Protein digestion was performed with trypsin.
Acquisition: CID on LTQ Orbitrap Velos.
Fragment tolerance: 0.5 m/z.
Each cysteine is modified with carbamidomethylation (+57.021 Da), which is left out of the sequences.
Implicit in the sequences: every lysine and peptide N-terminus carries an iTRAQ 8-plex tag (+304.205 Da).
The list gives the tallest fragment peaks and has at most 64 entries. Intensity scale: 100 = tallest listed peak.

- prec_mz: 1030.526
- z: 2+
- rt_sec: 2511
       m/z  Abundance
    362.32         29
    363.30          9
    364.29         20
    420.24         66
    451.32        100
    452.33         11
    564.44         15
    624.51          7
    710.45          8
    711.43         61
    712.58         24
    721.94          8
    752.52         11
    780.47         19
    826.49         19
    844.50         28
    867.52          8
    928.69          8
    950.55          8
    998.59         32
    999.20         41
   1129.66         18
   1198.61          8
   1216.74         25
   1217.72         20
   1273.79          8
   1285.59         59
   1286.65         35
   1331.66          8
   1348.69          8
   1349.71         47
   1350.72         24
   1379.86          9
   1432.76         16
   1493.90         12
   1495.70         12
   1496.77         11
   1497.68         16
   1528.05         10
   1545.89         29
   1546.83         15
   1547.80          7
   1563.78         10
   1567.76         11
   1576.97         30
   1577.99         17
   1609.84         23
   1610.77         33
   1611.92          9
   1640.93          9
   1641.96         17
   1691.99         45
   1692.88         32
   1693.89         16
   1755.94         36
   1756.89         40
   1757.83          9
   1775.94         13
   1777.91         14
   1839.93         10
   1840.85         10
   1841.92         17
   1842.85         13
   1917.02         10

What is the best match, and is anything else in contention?
DM[+15.9949]GGYSTTTDFIK
Probability correct: 99%

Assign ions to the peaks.
y1 = 451.32 | y2 = 564.44 | y3 = 711.43 | y7 = 1129.66 | y8 = 1216.74 | y9 = 1379.86 | y11 = 1493.90 | y12 = 1640.93 | b1 = 420.24 | b3 = 624.51 | b5 = 844.50 | b10 = 1349.71 | b12 = 1609.84 | y8-H2O = 1198.61 | b10-H2O = 1331.66 | y4 or b5-H2O = 826.49 | y1 13C = 452.33 | y3 13C = 712.58 | y8 13C = 1217.72 | b10 13C = 1350.72

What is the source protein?
Isocitrate dehydrogenase [NAD] subunit beta, mitochondrial (Idh3B, Q68FX0, Rattus norvegicus), residues 362 to 374 (shared; other genes: 1).